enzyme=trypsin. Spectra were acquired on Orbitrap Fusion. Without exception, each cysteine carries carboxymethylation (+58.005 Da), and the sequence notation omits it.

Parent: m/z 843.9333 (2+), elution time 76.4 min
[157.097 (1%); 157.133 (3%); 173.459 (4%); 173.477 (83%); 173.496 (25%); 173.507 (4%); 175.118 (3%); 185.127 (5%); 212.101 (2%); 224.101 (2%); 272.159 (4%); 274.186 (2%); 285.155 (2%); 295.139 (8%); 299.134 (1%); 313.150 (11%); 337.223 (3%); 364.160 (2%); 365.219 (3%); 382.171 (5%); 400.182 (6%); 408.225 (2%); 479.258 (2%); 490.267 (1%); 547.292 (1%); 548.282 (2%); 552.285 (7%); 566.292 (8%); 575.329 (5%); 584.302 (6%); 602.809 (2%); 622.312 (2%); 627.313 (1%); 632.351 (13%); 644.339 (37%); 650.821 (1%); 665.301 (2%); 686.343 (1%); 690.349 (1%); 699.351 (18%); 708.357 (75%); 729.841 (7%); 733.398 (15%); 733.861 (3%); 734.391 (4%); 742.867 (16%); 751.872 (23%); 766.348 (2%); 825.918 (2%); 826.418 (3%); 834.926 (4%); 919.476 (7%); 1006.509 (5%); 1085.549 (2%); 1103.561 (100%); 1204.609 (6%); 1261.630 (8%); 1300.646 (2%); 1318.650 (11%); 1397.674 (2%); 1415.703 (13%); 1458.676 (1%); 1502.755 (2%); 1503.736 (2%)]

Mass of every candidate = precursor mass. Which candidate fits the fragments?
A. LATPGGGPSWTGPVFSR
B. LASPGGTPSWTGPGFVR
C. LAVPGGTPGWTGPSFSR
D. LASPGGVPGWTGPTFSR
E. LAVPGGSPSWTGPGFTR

Option B: LASPGGTPSWTGPGFVR. Match counts for b and y ions: 4 for A, 19 for B, 4 for C, 11 for D and 4 for E.

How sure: 99%
Ion assignments: a2 = 157.133, y1 = 175.118, b2 = 185.127, int PGG = 212.101, b3 = 272.159, y2 = 274.186, int SPGG = 299.134, int ASPG = 313.150, b5-H2O = 408.225, y10(2+) = 552.285, b7-H2O = 566.292, y5 = 575.329, b7 = 584.302, y11(2+) = 602.809, y12-H2O(2+) = 622.312, y6 = 632.351, y13-H2O(2+) = 650.821, y14-H2O(2+) = 699.351, y14(2+) = 708.357, y7 = 733.398, y15-H2O(2+) = 742.867, y15(2+) = 751.872, p-H2O(2+) = 834.926, y8 = 919.476, y9 = 1006.509, y10-H2O = 1085.549, y10 = 1103.561, y11 = 1204.609, y12 = 1261.630, y13-H2O = 1300.646, y13 = 1318.650, y14 = 1415.703